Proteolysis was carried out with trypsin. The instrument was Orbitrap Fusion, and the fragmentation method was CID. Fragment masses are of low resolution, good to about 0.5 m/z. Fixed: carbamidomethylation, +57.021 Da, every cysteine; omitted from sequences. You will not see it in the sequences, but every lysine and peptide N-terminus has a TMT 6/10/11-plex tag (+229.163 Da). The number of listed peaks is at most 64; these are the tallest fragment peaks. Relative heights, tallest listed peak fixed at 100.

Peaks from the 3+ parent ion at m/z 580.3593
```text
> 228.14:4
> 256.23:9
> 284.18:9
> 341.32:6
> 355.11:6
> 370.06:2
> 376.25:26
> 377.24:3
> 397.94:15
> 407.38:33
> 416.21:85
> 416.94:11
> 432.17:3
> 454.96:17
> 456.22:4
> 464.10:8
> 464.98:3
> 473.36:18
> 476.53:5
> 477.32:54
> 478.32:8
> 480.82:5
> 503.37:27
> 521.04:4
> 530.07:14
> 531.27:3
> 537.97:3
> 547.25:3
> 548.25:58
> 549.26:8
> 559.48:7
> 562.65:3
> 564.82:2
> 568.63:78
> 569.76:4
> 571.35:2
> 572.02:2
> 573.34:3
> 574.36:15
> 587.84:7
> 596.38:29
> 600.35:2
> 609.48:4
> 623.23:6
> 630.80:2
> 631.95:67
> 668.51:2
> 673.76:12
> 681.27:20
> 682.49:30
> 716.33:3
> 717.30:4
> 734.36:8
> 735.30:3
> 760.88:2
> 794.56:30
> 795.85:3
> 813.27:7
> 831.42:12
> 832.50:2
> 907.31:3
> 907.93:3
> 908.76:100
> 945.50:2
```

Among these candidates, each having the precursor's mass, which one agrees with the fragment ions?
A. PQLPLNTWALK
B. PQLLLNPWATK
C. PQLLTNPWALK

The answer is B. How many b and y ions match? 5 for A, 14 for B and 5 for C.

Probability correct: 0.99
Identified fragments: y1 at 376.25 | y1 iso1 at 377.24 | b5^2 at 397.94 | y5-H2O^2 at 407.38 | y5^2 at 416.21 | b6^2 at 454.96 | y6^2 at 473.36 | y2 at 477.32 | y2 iso1 at 478.32 | b7^2 at 503.37 | y7^2 at 530.07 | y3 at 548.25 | y3 iso1 at 549.26 | p-H2O^3 at 574.36 | b8^2 at 596.38 | b9^2 at 631.95 | b4 at 681.27 | b10^2 at 682.49 | y4 at 734.36 | y4 iso1 at 735.30 | b5 at 794.56 | y5 at 831.42 | y5 iso1 at 832.50 | b6 at 908.76 | y6 at 945.50